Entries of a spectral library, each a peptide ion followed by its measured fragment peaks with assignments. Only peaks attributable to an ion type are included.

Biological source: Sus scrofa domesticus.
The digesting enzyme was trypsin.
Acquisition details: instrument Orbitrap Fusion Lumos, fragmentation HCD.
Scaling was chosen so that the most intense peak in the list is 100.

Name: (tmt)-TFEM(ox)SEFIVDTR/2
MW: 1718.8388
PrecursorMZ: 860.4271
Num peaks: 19
120.081 5 imm. F
158.092 5 y(1)-NH3
175.119 16 y(1)
230.170 100 tag ion
259.140 8 y(2)-NH3
276.166 76 y(2)
303.223 7 a(1)
331.218 16 b(1)
450.292 11 a(2)
478.287 7 b(2)
579.335 10 a(3)
607.330 13 b(3)
690.367 5 b(4)-CH4SO
750.415 4 y(6)
777.398 5 b(5)-CH4SO
828.428 4 precursor-CH4SO(2+)
906.441 16 b(6)-CH4SO
966.488 4 y(8)
1053.509 9 b(7)-CH4SO
Probability: 99%

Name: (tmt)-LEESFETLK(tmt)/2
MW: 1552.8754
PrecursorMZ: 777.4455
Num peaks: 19
120.081 12 imm. F
230.170 100 tag ion
315.259 10 a(1)
343.254 13 b(1)
376.276 33 y(1)
468.277 15 y(6)-H2O(2+)
472.298 12 b(2)
489.361 8 y(2)
573.343 5 a(3)
590.408 7 y(3)
601.338 11 b(3)
688.373 12 b(4)
719.450 6 y(4)
807.445 6 a(5)
835.440 7 b(5)
936.488 4 a(6)
964.482 13 b(6)
1065.531 6 b(7)
1211.633 3 y(8)
Probability: 99%

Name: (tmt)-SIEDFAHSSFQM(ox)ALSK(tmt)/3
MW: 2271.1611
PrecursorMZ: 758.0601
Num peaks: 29
110.071 61 imm. H
120.081 17 imm. F
225.098 8 HS internal
230.170 86 tag ion
317.202 10 b(1)
376.276 46 y(1)
402.291 5 a(2)
430.286 8 b(2)
463.308 34 y(2)
515.264 19 b(7)(2+)
549.774 22 b(8)-H2O(2+)
558.779 17 b(8)(2+)
559.329 13 b(3)
576.391 22 y(3)
593.290 18 b(9)-H2O(2+)
602.296 7 b(9)(2+)
647.428 24 y(4)
666.825 6 b(10)-H2O(2+)
674.355 97 b(4)
730.466 26 y(5)-CH4SO
739.859 5 b(11)(2+)
793.428 13 a(5)
821.423 66 b(5)
858.524 10 y(6)-CH4SO
864.465 16 a(6)
892.460 100 b(6)
1029.519 6 b(7)
1092.624 7 y(8)-CH4SO
1179.655 7 y(9)-CH4SO
Probability: 99%

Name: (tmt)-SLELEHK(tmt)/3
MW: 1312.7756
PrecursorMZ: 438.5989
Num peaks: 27
110.071 33 imm. H
215.139 2 LE-CO internal
230.170 47 tag ion
243.134 3 LE internal
249.098 5 EH-H2O internal
257.171 22 y(2)(2+)
267.108 3 EH internal
289.207 6 a(1)
312.687 5 y(3)-H2O(2+)
317.202 33 b(1)
359.249 3 y(1)-NH3
376.276 70 y(1)
402.291 18 a(2)
412.276 4 b(2)-H2O
430.286 43 b(2)
495.324 2 y(2)-H2O
513.335 24 y(2)
531.334 30 a(3)
541.319 2 b(3)-H2O
559.329 100 b(3)
624.367 5 y(3)-H2O
642.377 6 y(3)
644.418 8 a(4)
672.413 18 b(4)
755.459 2 y(4)
773.460 4 a(5)
801.455 8 b(5)
Probability: 99%

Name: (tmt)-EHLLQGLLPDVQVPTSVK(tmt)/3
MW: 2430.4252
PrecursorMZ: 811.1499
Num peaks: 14
230.170 100 tag ion
376.276 21 y(1)
425.753 7 b(5)(2+)
454.264 28 b(6)(2+)
475.344 7 y(2)
496.272 21 b(2)
562.376 9 y(3)
609.356 17 b(3)
663.423 8 y(4)
722.439 17 b(4)
760.476 37 y(5)
850.498 7 b(5)
907.519 13 b(6)
1020.604 12 b(7)
Probability: 99%